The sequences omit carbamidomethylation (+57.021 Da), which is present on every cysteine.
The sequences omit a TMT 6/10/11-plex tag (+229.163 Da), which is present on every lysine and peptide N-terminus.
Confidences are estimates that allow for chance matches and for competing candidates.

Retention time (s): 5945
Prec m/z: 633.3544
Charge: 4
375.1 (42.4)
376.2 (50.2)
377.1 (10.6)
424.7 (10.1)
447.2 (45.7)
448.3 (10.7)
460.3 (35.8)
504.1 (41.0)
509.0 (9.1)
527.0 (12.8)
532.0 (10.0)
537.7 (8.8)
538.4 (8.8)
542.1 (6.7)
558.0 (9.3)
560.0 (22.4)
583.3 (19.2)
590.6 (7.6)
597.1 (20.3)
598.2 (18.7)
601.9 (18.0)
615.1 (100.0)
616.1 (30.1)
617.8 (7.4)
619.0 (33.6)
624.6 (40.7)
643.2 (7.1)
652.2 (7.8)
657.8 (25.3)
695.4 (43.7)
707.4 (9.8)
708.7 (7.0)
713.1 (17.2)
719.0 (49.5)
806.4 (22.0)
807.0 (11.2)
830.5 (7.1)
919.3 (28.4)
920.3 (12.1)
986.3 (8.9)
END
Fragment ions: 376.2 -> y1 +K, 447.2 -> y2 +A, 806.4 -> y13^2, 424.7 -> b6^2, 919.3 -> b7 +A, 460.3 -> b7^2, 601.9 -> b10^2 +PVS, 652.2 -> b11^2 +T, 986.3 -> b17^2, 830.5 -> b6-18, 643.2 -> b11-18^2, 448.3 -> y2+i, 920.3 -> b7+i
Call: FSTPDAAPVSTEPAWLALAK (probable, 90%)
Modified residues: only the fixed ones
Chemical formula: C112[13C]8H186N24[15N]2O33
Matched intensity: 30%
Bond coverage: 7 of 19

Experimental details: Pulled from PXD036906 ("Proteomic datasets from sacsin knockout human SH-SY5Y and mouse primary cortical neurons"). In terms of species, the sample is from Mus musculus. The study asks how loss of sacsin, the protein mutated in the inherited cerebellar ataxia ARSACS, causes cellular deficits. Sacsin knockout and wild type human SH-SY5Y cells and mouse primary cortical neurons were profiled by proteome, phosphoproteome, kinome and surfaceome analyses. The single run here is a TMT-multiplexed primary neuron proteome search result that combines both genotypes. The sample was digested using trypsin. How were the ions fragmented? By CID. The fragment scans are low resolution (about ±0.5 m/z).